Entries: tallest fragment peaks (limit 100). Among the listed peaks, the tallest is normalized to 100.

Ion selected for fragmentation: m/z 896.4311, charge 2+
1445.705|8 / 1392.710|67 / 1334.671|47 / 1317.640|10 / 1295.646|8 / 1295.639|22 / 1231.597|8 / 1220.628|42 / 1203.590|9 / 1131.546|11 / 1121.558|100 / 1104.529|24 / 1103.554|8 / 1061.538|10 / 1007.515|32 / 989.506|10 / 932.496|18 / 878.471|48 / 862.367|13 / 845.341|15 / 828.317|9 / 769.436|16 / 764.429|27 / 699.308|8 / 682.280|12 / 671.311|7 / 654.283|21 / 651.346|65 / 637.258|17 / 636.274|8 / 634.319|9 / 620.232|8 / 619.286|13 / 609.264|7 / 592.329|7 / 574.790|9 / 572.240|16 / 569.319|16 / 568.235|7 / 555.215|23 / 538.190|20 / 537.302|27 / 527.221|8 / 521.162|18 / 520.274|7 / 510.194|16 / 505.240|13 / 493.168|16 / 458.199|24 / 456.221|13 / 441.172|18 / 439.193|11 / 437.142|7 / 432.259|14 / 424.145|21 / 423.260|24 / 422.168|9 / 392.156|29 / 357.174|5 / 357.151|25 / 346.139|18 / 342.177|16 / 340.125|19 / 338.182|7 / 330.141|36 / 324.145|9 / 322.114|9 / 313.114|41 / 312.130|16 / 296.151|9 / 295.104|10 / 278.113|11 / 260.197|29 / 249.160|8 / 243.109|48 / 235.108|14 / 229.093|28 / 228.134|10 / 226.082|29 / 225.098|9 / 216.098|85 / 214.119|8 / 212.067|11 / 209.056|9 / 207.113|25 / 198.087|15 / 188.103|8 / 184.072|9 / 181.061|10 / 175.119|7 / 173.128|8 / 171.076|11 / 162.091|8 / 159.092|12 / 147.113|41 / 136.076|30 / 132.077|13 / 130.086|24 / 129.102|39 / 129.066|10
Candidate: TNNQNVNENINNYIK (0.99)
Mods: none; Calculated mass: 1790.8547 Da; Precursor mass error: -4.0 ppm; Share of listed intensity explained: 62%; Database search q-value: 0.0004; Protein match: HP12 protein homolog, putative (PF3D7_1432800, Q8ILD4); Protein positions: 618-632; Species: Plasmodium falciparum; Precursor neutral mass: 1790.848 Da; Residues the ladder does not order: T1-N2
Fragment assignments:
1121.56 y9
216.10 b2
651.35 y5
243.11 NQ internal
878.47 y7
1334.67 y11
1220.63 y10
147.11 y1
313.11 b3-NH3
129.10 y1-H2O
330.14 b3
1007.52 y8
136.08 Imm-Y
392.16 NNY internal
260.20 y2
229.09 NN internal
764.43 y6
537.30 y4
357.15 NNQ internal
458.20 b4
1104.53 y9-NH3
423.26 y3
130.09 y1-NH3
555.22 b5-NH3
654.28 b6-NH3
441.17 b4-NH3
572.24 b5
342.18 QNV internal
312.13 b3-H2O
198.09 b2-H2O
456.22 NQNV internal
505.24 INNY internal
278.11 NY internal
989.51 y8-H2O
228.13 NI internal
1317.64 y11-NH3
634.32 y5-NH3
1203.59 y10-NH3
188.10 a2
214.12 NV internal
1445.71 y12-NH3
1103.55 y9-H2O
671.31 b6
520.27 y4-NH3
357.17 ENI internal

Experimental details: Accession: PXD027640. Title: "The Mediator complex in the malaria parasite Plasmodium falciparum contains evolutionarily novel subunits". The sample originates from Plasmodium falciparum 3D7. Conditions of this sample: strain: 3D7; genotype: PfMed31 HA-tagged; treatment: bait: PfMed31-HA. Proteolysis was carried out with trypsin. Instrument of acquisition: Q Exactive.